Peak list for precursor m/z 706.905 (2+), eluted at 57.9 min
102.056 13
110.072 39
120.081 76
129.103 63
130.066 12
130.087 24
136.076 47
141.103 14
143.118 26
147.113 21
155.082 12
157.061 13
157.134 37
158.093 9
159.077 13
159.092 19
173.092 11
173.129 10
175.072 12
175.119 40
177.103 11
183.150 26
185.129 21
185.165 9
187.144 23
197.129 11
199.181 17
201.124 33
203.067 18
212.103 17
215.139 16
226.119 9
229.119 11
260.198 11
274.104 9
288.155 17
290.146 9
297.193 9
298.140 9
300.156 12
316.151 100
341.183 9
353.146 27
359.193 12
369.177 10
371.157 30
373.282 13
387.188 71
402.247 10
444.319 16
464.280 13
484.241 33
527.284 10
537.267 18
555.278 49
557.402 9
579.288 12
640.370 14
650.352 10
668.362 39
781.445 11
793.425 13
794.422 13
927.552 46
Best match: SDLAVPSE[Carbamidomethyl]LALLK
Match probability: 0.70
Assignments: 147.113 y1, 260.198 y2, 373.282 y3, 444.319 y4, 557.402 y5, 927.552 y8, 464.280 y8++, 203.067 b2, 316.151 b3, 387.188 b4, 129.103 y1-H2O, 130.087 y1-NH3, 298.140 b3-H2O, 369.177 b4-H2O, 175.072 a2, 288.155 a3, 359.193 a4, 300.156 int DLA, 353.146 int PSE[Carbamidomethyl]-H2O, 371.157 int PSE[Carbamidomethyl], 484.241 int PSE[Carbamidomethyl]L, 555.278 int PSE[Carbamidomethyl]LA, 668.362 int PSE[Carbamidomethyl]LAL

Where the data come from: Organism: Homo sapiens. Experimental condition: strain: MDA-MB-231; material: conditioned medium (secretome); health: breast cancer; time: 48 h conditioning. Peptides were generated by digestion with trypsin. Data were collected on Q Exactive HF.